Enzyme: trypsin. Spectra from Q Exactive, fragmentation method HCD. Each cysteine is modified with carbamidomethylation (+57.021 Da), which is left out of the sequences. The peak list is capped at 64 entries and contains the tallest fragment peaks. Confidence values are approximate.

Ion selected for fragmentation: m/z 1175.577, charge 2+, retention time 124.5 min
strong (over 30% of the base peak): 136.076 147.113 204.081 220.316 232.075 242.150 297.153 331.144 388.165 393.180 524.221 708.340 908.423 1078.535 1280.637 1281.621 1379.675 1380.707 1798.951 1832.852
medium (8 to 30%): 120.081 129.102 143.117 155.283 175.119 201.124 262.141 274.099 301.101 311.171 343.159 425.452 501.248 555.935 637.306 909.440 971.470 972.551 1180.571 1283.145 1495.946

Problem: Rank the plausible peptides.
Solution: CAVGIQDNLVTTGIAEALMMDK (confidence 0.99)

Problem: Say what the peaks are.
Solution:
y1: 147.113
y2: 262.141
y3: 393.180
y4: 524.221
y5: 637.306
y6: 708.340
y8: 908.423
y10: 1078.535
b2: 232.075
b3: 331.144
b4: 388.165
b5: 501.248
b9: 971.470
y1-H2O: 129.102
a2: 204.081
internal-VT: 201.124
internal-IQ: 242.150
internal-DNL: 343.159

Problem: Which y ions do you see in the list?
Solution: y1, y2, y3, y4, y5, y6, y8 and y10.